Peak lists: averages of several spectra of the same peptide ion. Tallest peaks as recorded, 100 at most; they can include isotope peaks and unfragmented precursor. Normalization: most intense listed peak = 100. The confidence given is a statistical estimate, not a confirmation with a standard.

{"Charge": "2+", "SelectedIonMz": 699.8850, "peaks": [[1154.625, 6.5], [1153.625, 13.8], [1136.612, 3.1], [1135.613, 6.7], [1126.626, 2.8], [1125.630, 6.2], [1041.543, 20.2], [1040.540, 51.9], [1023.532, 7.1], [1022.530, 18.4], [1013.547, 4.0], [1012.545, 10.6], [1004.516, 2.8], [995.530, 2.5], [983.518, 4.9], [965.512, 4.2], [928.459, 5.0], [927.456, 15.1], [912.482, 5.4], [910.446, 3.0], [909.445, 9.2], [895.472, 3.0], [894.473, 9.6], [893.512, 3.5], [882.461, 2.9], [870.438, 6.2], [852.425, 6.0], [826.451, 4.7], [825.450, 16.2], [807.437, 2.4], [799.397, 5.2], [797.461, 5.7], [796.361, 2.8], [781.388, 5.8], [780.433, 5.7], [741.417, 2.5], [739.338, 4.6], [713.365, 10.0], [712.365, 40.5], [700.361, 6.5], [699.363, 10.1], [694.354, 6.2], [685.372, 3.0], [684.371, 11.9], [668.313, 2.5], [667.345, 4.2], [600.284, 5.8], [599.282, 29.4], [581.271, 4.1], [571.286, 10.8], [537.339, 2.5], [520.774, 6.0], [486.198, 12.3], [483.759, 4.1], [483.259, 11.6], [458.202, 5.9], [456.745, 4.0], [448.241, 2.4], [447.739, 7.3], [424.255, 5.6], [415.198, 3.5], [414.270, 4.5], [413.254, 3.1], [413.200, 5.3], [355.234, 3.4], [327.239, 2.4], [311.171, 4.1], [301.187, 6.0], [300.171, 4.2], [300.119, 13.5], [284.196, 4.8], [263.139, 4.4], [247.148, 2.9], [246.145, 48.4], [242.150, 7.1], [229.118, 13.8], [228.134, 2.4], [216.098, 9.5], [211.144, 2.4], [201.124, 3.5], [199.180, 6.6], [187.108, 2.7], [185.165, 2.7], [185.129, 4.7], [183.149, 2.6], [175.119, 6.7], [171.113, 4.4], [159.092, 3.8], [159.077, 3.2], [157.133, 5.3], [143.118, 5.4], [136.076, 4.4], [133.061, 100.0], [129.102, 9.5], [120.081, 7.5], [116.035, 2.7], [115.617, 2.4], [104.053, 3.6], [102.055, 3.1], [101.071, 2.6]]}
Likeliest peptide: LPSDWLLSAGLIN (confidence 0.99)
Matched intensity: 71%; Backbone bonds with an ion: 10 of 12; Protein's organism: Escherichia coli; Order not fixed by the main ion series: L1-P2, S3-D4
Ions assigned: 133.061 y1; 1040.540 b10; 246.145 y2; 712.365 b6; 599.282 b5; 1041.543 b10+i; 1022.530 b10-H2O; 825.450 b7; 229.118 y2-NH3; 1153.625 b11; 300.119 PSD internal; 486.198 PSDW internal; 684.371 a6; 571.286 a5; 1012.545 a10; 713.365 b6+i; 894.473 b8-H2O; 216.098 SAG internal; 1023.532 b10-H2O+i; 242.150 AGL internal; 1135.613 b11-H2O; 1154.625 b11+i; 694.354 b6-H2O; 1125.630 a11; 600.284 b5+i; 797.461 a7; 912.482 b8; 143.118 GL-CO internal; 413.200 b4; 983.518 b9; 284.196 GLI internal; 826.451 b7+i; 171.113 GL internal; 965.512 b9-H2O; 300.171 WL internal; 581.271 b5-H2O; 1013.547 a10+i; 159.092 imm(W); 415.198 DWL internal; 201.124 LS internal; 355.234 AGLI internal; 159.077 SA internal; 413.254 WLL internal; 1136.612 b11-H2O+i; 895.472 b8-H2O+i; 685.372 a6+i; 247.148 y2+i; 1126.626 a11+i; 116.035 y1-NH3; 183.149 a2; 228.134 y2-H2O; 807.437 b7-H2O; 211.144 b2

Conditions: Sample from Escherichia coli. Frag. method: HCD.